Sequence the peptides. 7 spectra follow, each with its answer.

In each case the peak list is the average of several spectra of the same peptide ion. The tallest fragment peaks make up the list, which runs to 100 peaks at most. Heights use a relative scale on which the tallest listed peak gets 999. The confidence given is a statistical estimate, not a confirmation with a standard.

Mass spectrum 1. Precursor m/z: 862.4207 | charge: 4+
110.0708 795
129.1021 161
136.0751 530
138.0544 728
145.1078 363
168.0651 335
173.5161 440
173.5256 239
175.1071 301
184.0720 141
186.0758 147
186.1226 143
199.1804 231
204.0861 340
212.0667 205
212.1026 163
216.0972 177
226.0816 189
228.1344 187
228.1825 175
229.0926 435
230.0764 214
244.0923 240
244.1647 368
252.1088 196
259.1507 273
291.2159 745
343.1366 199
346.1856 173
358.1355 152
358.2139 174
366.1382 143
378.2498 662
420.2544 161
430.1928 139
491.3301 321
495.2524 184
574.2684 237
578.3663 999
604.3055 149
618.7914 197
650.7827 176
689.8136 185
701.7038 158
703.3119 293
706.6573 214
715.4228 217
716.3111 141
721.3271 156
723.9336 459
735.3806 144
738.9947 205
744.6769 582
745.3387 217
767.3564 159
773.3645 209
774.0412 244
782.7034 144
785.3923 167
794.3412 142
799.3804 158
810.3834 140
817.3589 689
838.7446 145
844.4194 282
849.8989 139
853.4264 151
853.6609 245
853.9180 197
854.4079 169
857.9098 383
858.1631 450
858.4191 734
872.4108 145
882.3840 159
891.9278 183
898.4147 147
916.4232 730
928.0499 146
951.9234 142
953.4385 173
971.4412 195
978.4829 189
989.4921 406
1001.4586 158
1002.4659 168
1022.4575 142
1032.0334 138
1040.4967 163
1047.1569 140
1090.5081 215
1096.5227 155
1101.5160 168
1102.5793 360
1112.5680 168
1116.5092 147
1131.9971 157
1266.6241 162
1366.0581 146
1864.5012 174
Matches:
* (itraq4)-NSNNENVPNHNINHFNNNIIC(cam)NHSISK(itraq4) [very high, 99%]
Molecular formula: C138[13C]6H224N48[15N]2O47S | Calculated mass: 3445.6538 Da
Annotated peaks: 110.0708 = immonium H | 145.1078 = tag ion | 212.1026 = PN internal | 216.0972 = NE-CO internal | 226.0816 = NE-H2O internal | 228.1344 = NI internal | 229.0926 = NN internal | 244.0923 = NE internal | 252.1088 = NH internal | 259.1507 = b1 | 291.2159 = y1 | 343.1366 = NNN internal | 346.1856 = b2 | 358.1355 = NNE internal | 358.2139 = y5++ | 378.2498 = y2 | 491.3301 = y3 | 495.2524 = y7++ | 574.2684 = b4 | 578.3663 = y4 | 689.8136 = b11++ | 703.3119 = b5 | 706.6573 = b17+++ | 715.4228 = y5 | 744.6769 = b18+++ | 774.0412 = y18+++ | 817.3589 = b6 | 844.4194 = y20+++ | 857.9098 = precursor-H2O++++ | 858.1631 = precursor-NH3++++ | 858.4191 = precursor-NH3++++ isotope | 898.4147 = b7-H2O | 916.4232 = b7 | 978.4829 = y15++ | 989.4921 = y7 | 1002.4659 = b16++ | 1102.5793 = y8 | 1116.5092 = b18++

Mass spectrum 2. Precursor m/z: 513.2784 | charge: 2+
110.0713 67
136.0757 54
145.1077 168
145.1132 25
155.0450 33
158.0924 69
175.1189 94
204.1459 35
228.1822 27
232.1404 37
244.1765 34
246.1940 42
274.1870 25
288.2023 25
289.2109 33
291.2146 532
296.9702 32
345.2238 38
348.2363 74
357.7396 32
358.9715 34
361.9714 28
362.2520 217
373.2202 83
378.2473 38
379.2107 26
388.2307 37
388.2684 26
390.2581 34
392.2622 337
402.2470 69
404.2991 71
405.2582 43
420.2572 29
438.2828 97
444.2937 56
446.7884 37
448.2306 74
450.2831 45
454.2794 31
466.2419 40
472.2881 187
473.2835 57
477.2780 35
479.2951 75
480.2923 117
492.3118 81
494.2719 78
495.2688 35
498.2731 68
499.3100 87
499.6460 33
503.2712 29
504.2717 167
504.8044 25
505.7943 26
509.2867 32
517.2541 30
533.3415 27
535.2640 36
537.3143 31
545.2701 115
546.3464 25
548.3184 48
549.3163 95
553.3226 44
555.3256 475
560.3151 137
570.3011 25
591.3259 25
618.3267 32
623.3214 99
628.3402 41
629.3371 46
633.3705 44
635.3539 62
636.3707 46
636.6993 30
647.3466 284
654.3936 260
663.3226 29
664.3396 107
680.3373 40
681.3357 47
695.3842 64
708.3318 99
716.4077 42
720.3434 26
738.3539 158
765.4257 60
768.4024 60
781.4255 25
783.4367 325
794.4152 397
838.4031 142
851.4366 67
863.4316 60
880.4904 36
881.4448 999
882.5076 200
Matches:
* (itraq4)-SFSSQGIR [very high, 99%]
Molecular formula: C41[13C]3H72N13[15N]O14 | Calculated mass: 1024.5423 Da
Annotated peaks: 145.1077 = tag ion | 158.0924 = y1-NH3 | 175.1189 = y1 | 204.1459 = a1 | 232.1404 = b1 | 288.2023 = y2 | 345.2238 = y3 | 379.2107 = b2 | 448.2306 = b3-H2O | 466.2419 = b3 | 473.2835 = y4 | 504.2717 = precursor-H2O++ | 535.2640 = b4-H2O | 560.3151 = y5 | 629.3371 = y6-H2O | 647.3466 = y6 | 663.3226 = b5-H2O | 681.3357 = b5 | 720.3434 = b6-H2O | 738.3539 = b6 | 794.4152 = y7 | 851.4366 = b7

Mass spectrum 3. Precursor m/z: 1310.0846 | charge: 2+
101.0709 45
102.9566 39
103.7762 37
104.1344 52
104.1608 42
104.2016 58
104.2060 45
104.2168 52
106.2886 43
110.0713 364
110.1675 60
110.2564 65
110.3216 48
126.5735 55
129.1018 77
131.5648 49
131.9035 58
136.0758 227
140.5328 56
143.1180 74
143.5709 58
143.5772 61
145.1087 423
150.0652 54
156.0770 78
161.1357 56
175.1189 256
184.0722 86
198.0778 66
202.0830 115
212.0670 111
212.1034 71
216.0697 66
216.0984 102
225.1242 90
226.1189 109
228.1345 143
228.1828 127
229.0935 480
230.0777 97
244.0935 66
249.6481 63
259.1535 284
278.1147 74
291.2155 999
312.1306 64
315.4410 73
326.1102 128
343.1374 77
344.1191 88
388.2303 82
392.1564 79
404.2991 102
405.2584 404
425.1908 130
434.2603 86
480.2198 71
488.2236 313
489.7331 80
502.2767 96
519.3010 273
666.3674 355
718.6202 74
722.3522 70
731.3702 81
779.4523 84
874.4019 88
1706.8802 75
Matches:
* (itraq4)-NNDM(ox)TNFNDEENNQIFNNK(itraq4) [high, 90%]
Molecular formula: C102[13C]6H163N31[15N]2O41S | Calculated mass: 2618.1547 Da
Annotated peaks: 101.0709 = immonium Q | 145.1087 = tag ion | 259.1535 = b1 | 291.2155 = y1 | 388.2303 = y2-NH3 | 405.2584 = y2 | 488.2236 = b3 | 502.2767 = y3-NH3 | 519.3010 = y3 | 666.3674 = y4 | 779.4523 = y5

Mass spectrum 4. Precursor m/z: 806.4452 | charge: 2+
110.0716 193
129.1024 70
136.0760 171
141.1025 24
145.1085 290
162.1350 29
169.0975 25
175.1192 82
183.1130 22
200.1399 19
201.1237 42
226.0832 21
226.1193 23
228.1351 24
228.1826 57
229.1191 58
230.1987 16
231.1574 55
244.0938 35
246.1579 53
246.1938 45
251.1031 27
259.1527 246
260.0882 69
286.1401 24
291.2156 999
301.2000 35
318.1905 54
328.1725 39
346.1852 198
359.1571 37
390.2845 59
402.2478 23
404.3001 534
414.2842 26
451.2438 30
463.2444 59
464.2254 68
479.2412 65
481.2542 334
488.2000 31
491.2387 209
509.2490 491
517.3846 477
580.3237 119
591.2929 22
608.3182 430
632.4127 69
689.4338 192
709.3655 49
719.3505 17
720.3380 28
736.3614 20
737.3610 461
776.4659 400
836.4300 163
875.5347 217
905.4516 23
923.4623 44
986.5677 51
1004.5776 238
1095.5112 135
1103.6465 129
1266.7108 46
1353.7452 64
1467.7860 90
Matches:
* (itraq4)-NSYVEVSGDILK(itraq4) [very high, 99%]
Molecular formula: C66[13C]6H118N16[15N]2O23 | Calculated mass: 1610.8759 Da
Annotated peaks: 136.0760 = immonium Y | 145.1085 = tag ion | 201.1237 = VE-CO internal | 229.1191 = VE internal | 231.1574 = a1 | 251.1031 = SY internal | 259.1527 = b1 | 260.0882 = SGD internal | 286.1401 = GDI internal | 291.2156 = y1 | 318.1905 = a2 | 328.1725 = b2-H2O | 346.1852 = b2 | 359.1571 = VSGD internal | 404.3001 = y2 | 481.2542 = a3 | 491.2387 = b3-H2O | 509.2490 = b3 | 517.3846 = y3 | 580.3237 = a4 | 591.2929 = b4-NH3 | 608.3182 = b4 | 632.4127 = y4 | 689.4338 = y5 | 709.3655 = a5 | 719.3505 = b5-H2O | 720.3380 = b5-NH3 | 737.3610 = b5 | 776.4659 = y6 | 836.4300 = b6 | 875.5347 = y7 | 905.4516 = b7-H2O | 923.4623 = b7 | 986.5677 = y8-H2O | 1004.5776 = y8 | 1095.5112 = b9 | 1103.6465 = y9 | 1266.7108 = y10 | 1353.7452 = y11

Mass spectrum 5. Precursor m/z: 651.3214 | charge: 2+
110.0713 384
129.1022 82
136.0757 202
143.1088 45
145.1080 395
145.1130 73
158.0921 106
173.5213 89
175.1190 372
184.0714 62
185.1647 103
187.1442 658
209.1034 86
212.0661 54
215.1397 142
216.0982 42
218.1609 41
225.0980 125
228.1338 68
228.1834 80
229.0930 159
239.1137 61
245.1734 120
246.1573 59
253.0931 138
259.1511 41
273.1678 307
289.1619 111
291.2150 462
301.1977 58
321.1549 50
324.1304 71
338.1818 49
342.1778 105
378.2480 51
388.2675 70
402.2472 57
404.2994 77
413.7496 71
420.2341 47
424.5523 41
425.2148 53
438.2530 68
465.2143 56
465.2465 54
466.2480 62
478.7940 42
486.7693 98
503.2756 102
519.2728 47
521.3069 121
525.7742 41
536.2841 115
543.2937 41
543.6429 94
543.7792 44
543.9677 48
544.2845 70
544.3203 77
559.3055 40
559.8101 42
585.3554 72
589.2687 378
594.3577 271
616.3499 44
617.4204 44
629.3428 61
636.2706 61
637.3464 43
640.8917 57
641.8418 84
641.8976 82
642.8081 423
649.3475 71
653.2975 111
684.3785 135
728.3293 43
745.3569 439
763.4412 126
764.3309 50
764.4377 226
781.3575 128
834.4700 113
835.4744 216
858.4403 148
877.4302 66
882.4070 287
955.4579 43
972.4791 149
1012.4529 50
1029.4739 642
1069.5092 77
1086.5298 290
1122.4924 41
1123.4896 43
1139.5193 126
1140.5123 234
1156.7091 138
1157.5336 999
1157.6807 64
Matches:
* (itraq4)-QFTQNNSYR [very high, 99%]
Molecular formula: C53[13C]3H84N17[15N]O18 | Calculated mass: 1300.6282 Da
Annotated peaks: 136.0757 = immonium Y | 145.1080 = tag ion | 158.0921 = y1-NH3 | 175.1190 = y1 | 245.1734 = a1 | 273.1678 = b1 | 321.1549 = y2-NH3 | 338.1818 = y2 | 420.2341 = b2 | 425.2148 = y3 | 503.2756 = b3-H2O | 636.2706 = y5-NH3 | 642.8081 = precursor-NH3++ | 649.3475 = b4 | 653.2975 = y5 | 764.3309 = y6-NH3 | 781.3575 = y6 | 877.4302 = b6 | 882.4070 = y7 | 1012.4529 = y8-NH3 | 1029.4739 = y8

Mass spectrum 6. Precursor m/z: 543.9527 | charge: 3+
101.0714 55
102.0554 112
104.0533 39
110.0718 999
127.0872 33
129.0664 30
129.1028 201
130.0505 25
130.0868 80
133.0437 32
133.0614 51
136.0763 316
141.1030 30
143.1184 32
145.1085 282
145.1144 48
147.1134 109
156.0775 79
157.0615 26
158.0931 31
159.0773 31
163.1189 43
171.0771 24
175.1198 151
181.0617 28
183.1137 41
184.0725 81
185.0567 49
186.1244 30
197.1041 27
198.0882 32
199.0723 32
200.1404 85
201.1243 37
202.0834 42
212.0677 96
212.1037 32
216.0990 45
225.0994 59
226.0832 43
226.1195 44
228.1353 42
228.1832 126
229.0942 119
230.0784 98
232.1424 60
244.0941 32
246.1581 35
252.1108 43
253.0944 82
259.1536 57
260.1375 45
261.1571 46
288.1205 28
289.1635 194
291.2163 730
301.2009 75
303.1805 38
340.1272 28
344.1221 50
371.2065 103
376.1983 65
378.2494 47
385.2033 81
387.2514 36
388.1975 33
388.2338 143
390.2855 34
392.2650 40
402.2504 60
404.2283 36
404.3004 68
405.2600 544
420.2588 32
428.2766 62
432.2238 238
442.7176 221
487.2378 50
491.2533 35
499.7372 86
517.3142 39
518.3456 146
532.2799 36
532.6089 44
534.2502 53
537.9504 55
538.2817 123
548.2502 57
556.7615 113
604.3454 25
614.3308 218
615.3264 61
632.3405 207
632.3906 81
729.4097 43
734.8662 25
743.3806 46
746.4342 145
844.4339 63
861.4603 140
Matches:
* (itraq4)-SAELSHDNNINK(itraq4) [very high, 99%]
Molecular formula: C62[13C]6H112N20[15N]2O24 | Calculated mass: 1628.8362 Da
Annotated peaks: 102.0554 = immonium E | 110.0718 = immonium H | 145.1085 = tag ion | 183.1137 = LS-H2O internal | 197.1041 = SH-CO internal | 200.1404 = NI-CO internal | 201.1243 = LS internal | 202.0834 = DN-CO internal | 225.0994 = SH internal | 228.1353 = NI internal | 229.0942 = NN internal | 230.0784 = DN internal | 232.1424 = b1 | 253.0944 = HD internal | 291.2163 = y1 | 303.1805 = b2 | 340.1272 = SHD internal | 344.1221 = DNN internal | 376.1983 = b6-H2O++ | 385.2033 = b6++ | 387.2514 = y2-H2O | 388.2338 = y2-NH3 | 404.2283 = a3 | 405.2600 = y2 | 432.2238 = b3 | 442.7176 = b7++ | 491.2533 = y7-NH3++ | 499.7372 = b8++ | 518.3456 = y3 | 537.9504 = precursor-H2O+++ | 538.2817 = precursor-NH3+++ | 548.2502 = b9-NH3++ | 556.7615 = b9++ | 604.3454 = a5 | 614.3308 = b5-H2O | 615.3264 = b5-H2O isotope | 632.3405 = b5 | 632.3906 = y4 | 729.4097 = y5-NH3 | 746.4342 = y5 | 844.4339 = y6-NH3 | 861.4603 = y6

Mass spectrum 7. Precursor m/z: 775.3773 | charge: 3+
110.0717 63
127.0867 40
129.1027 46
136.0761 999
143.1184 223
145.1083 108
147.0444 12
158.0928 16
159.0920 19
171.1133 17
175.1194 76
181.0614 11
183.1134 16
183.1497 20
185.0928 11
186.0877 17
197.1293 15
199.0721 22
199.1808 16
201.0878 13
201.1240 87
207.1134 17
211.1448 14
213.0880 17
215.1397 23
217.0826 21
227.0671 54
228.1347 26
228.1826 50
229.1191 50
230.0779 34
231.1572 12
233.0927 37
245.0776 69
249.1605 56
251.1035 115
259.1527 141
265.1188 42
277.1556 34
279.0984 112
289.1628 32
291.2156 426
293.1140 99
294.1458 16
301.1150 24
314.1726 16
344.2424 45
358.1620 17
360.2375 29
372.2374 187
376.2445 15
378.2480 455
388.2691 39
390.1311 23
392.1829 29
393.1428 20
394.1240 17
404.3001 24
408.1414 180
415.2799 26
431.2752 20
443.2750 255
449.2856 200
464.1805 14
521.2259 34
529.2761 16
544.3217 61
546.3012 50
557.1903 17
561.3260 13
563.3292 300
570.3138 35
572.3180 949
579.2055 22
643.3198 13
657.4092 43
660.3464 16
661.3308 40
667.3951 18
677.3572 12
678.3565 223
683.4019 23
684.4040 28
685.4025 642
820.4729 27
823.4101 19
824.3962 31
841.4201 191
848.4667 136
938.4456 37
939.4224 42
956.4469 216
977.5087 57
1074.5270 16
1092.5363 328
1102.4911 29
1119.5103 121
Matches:
* (itraq4)-NIAEIYEDLYDYDNASK(itraq4) [very high, 99%]
Molecular formula: C98[13C]6H154N22[15N]2O36 | Calculated mass: 2323.1100 Da
Annotated peaks: 136.0761 = immonium Y | 145.1083 = tag ion | 158.0928 = NA-CO internal | 186.0877 = NA internal | 201.0878 = AE internal | 201.1240 = DL-CO internal | 217.0826 = ED-CO internal | 227.0671 = ED-H2O internal | 229.1191 = DL internal | 230.0779 = DN internal | 231.1572 = a1 | 245.0776 = ED internal | 249.1605 = IY-CO internal | 251.1035 = YD-CO internal | 259.1527 = b1 | 265.1188 = YE-CO internal | 277.1556 = IY internal | 279.0984 = YD internal | 291.2156 = y1 | 293.1140 = YE internal | 301.1150 = DNA internal | 314.1726 = IAE internal | 344.2424 = a2 | 358.1620 = EDL internal | 360.2375 = y2-H2O | 372.2374 = b2 | 378.2480 = y2 | 390.1311 = YED-H2O internal | 392.1829 = DLY internal | 393.1428 = YDN internal | 394.1240 = DYD internal | 408.1414 = YED internal | 415.2799 = a3 | 431.2752 = y3-H2O | 443.2750 = b3 | 449.2856 = y3 | 464.1805 = YDNA internal | 521.2259 = IYED internal | 544.3217 = a4 | 546.3012 = y4-NH3 | 557.1903 = YDYD internal | 563.3292 = y4 | 572.3180 = b4 | 657.4092 = a5 | 660.3464 = y5-H2O | 661.3308 = y5-NH3 | 667.3951 = b5-H2O | 678.3565 = y5 | 685.4025 = b5 | 820.4729 = a6 | 823.4101 = y6-H2O | 824.3962 = y6-NH3 | 841.4201 = y6 | 848.4667 = b6 | 939.4224 = y7-NH3 | 956.4469 = y7 | 977.5087 = b7 | 1074.5270 = b8-H2O | 1092.5363 = b8 | 1102.4911 = y8-NH3 | 1119.5103 = y8

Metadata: Sample origin: Plasmodium falciparum. Fragmentation type: HCD.